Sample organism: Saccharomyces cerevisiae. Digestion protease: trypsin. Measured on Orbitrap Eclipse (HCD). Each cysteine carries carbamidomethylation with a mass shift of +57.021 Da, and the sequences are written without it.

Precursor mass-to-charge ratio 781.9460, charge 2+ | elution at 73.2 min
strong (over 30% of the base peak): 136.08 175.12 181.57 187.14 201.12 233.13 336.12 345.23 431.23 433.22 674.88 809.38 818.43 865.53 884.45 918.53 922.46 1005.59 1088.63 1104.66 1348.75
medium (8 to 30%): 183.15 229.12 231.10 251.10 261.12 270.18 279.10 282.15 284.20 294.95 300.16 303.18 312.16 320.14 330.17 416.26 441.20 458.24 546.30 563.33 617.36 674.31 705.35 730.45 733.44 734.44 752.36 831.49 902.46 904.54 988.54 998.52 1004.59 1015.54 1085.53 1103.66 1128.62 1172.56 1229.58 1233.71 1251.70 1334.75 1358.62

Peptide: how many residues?
A total of 13 residues.

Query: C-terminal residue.
Residue: arginine (R).

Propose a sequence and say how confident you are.
TIPYK[Acetyl]STIEILSR (prob. 99%)

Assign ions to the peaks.
- imm. Y, 136.08
- y1, 175.12
- a2, 187.14
- a3, 284.20
- internal PYK[Acetyl], 431.23
- y5, 617.36
- y11²⁺, 674.88
- y6, 730.45
- y7, 831.49
- y8, 918.53
- y9, 1088.63
- y10, 1251.70
- y11, 1348.75